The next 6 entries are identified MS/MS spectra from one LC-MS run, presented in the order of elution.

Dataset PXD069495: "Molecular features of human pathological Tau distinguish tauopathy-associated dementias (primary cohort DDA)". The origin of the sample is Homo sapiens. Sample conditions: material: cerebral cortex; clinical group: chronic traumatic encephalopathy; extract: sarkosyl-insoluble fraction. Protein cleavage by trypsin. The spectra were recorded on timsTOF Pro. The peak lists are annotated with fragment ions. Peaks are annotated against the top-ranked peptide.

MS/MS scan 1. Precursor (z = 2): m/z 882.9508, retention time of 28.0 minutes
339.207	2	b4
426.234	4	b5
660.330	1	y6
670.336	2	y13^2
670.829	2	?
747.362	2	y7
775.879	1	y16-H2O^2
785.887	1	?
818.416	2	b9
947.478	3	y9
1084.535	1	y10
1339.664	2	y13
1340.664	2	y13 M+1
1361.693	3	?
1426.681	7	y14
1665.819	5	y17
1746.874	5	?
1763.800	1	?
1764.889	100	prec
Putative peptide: VPAASPSAHSISTATPDR
Probability correct: 90%
Monoisotopic mass: 1763.8802 Da
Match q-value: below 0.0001

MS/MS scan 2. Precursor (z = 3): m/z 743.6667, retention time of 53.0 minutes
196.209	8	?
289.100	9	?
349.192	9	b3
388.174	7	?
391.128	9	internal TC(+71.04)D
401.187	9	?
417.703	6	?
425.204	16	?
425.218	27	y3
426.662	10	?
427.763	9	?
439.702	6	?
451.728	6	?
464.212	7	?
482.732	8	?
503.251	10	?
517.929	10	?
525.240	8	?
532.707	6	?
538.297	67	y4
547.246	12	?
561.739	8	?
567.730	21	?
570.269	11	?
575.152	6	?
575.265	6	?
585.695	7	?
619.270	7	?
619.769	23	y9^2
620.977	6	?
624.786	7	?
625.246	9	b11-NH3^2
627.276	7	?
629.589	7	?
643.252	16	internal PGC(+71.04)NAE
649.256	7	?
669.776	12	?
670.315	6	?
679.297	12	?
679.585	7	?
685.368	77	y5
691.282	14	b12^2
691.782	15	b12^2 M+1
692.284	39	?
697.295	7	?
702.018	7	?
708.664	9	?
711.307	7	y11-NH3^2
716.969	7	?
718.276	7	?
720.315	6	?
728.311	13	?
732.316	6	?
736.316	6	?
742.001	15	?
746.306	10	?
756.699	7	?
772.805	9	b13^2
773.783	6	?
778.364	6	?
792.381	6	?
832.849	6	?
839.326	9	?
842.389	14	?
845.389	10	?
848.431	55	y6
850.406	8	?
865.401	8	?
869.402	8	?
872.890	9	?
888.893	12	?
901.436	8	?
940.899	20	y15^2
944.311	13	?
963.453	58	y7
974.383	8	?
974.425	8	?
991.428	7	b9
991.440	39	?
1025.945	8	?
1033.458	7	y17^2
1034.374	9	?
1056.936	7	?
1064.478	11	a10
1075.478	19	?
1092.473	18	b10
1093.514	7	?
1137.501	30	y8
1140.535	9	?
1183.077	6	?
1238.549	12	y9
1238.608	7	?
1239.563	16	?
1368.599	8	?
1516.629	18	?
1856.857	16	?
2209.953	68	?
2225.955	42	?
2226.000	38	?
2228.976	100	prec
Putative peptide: YGKPGC(+71.04)NAETC(+71.04)DYFLSYR
Probability correct: 99%
Monoisotopic mass: 2227.9667 Da
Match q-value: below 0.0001

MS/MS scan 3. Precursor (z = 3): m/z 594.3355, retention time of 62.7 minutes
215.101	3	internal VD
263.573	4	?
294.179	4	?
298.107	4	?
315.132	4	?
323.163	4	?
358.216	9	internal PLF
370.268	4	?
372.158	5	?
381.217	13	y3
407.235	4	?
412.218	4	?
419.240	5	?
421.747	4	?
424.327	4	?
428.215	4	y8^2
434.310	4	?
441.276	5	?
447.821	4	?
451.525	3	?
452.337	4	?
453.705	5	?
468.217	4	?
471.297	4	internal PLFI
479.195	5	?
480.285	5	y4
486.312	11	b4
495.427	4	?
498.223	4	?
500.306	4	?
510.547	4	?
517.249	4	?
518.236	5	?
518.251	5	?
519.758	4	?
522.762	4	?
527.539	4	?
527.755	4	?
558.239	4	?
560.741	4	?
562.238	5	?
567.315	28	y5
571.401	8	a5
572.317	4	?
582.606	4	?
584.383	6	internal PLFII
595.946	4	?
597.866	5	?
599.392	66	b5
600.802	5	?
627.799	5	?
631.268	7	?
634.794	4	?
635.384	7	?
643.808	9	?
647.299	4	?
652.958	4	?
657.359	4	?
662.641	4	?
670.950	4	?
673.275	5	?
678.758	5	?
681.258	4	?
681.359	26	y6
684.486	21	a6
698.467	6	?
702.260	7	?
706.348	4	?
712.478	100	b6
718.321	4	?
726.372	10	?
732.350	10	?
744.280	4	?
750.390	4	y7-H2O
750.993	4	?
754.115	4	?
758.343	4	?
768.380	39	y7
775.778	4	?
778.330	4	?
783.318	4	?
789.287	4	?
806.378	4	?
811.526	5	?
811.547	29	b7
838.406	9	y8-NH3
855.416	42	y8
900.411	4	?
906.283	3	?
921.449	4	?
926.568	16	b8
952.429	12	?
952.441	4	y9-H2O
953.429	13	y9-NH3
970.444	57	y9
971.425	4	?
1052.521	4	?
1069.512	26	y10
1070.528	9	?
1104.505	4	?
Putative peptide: KPLFIIVDSSNSVAYK
Probability correct: 99%
Monoisotopic mass: 1779.9771 Da
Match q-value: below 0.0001

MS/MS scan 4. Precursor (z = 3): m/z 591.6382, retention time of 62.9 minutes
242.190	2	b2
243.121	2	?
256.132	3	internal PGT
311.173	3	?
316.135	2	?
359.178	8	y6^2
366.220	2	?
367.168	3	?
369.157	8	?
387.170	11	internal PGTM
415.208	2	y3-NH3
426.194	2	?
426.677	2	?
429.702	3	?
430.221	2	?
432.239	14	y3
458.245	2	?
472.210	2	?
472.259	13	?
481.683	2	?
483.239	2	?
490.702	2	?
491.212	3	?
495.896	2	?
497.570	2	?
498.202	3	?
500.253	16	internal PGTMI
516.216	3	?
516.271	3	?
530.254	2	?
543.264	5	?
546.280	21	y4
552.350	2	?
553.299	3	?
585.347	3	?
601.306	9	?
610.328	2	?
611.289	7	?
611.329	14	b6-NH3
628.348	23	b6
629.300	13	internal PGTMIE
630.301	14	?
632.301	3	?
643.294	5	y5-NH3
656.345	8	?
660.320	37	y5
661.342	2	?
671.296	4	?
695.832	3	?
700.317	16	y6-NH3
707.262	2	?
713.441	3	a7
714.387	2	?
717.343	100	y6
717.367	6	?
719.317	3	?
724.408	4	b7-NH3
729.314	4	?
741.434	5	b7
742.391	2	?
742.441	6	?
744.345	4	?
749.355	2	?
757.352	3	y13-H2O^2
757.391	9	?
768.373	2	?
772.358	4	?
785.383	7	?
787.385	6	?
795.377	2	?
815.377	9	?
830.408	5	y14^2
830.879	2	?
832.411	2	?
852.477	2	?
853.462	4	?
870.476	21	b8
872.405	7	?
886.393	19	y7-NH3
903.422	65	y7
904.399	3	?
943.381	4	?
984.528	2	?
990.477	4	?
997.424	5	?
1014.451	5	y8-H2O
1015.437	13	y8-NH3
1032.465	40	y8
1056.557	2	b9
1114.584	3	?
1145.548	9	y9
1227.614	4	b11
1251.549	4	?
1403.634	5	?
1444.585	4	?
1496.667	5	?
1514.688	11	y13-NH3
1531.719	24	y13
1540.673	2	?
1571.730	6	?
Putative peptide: LKPGTMIEWGNNWAR
Probability correct: 99%
Monoisotopic mass: 1771.8828 Da
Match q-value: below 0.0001

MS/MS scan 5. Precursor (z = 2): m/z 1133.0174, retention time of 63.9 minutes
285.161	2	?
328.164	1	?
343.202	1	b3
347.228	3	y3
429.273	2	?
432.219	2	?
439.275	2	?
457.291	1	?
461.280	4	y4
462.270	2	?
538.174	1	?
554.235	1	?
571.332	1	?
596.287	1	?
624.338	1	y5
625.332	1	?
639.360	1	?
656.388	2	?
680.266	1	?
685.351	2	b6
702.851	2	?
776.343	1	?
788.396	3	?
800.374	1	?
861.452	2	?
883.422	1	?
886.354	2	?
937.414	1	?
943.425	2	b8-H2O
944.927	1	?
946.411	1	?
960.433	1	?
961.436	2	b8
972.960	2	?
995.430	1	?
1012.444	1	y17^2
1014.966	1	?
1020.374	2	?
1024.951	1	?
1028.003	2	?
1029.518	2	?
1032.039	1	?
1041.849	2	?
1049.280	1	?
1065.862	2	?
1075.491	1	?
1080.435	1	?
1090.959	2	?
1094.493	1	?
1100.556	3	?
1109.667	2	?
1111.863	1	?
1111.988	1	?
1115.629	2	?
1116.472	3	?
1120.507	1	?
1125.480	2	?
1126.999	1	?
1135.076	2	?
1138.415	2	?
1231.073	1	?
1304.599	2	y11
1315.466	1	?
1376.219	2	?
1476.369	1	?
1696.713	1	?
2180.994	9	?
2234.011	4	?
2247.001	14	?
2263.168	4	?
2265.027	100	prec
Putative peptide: QITLNDM(+15.99)ESVDSEYYNSLK
Probability correct: 90%
Monoisotopic mass: 2264.0155 Da
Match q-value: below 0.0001

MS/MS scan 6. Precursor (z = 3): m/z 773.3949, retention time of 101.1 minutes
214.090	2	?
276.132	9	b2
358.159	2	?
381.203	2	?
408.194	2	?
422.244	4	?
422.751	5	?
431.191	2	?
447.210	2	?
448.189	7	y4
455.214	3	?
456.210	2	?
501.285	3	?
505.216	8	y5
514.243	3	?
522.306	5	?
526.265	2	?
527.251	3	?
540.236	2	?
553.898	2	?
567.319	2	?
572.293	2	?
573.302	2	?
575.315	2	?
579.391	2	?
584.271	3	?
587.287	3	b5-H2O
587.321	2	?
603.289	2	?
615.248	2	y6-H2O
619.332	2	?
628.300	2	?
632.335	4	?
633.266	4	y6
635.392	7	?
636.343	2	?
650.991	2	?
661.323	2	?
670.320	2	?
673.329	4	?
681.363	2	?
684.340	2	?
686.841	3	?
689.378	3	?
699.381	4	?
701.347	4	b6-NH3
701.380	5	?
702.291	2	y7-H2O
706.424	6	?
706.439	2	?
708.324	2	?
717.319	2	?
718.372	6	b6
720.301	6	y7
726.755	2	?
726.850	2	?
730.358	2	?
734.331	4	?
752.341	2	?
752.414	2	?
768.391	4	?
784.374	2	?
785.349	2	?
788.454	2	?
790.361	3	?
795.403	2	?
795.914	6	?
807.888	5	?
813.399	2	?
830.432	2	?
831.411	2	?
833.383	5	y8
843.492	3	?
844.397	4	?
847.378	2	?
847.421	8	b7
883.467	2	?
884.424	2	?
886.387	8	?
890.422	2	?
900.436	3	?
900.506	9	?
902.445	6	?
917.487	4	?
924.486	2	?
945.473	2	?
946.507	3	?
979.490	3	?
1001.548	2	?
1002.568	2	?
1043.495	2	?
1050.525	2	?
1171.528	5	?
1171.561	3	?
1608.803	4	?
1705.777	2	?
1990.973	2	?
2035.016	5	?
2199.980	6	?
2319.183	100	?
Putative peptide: FQTIDIEPDIEALLSQGPSC(+71.04)A
Probability correct: 90%
Monoisotopic mass: 2317.1148 Da
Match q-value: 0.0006